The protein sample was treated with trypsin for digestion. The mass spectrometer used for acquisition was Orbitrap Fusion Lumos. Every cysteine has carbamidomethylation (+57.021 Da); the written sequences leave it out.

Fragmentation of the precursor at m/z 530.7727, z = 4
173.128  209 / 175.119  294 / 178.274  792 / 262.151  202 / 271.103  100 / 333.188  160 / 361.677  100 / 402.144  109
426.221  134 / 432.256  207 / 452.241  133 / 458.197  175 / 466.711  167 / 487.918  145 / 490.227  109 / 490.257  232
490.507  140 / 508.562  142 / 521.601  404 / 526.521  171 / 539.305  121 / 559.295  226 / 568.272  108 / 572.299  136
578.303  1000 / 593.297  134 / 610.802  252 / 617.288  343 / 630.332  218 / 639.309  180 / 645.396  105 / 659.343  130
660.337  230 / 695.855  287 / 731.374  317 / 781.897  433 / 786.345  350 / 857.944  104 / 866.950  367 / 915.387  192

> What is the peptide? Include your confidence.
* GSSGVGLTAAVTTDRETGERR [near certain]

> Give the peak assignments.
  175.119 y1+
  271.103 b4-H2O+
  452.241 y7++
  487.918 y13+++
  521.601 y14+++
  526.521 precursor-NH3++++
  559.295 y15+++
  578.303 y16+++
  610.802 y10++
  630.332 y18+++
  660.337 y11++
  695.855 y12++
  731.374 y13++
  781.897 y14++
  857.944 y16-H2O++
  866.950 y16++

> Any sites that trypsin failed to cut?
Yes: after R15 and R20 (2 in all).

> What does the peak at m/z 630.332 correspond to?
The ion observed at m/z 630.332 is y18+++. It represents the last 18 residues (GVGLTAAVTTDRETGERR), charge 3+.

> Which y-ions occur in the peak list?
y1, y7, y10, y11, y12, y13, y14, y15, y16 and y18.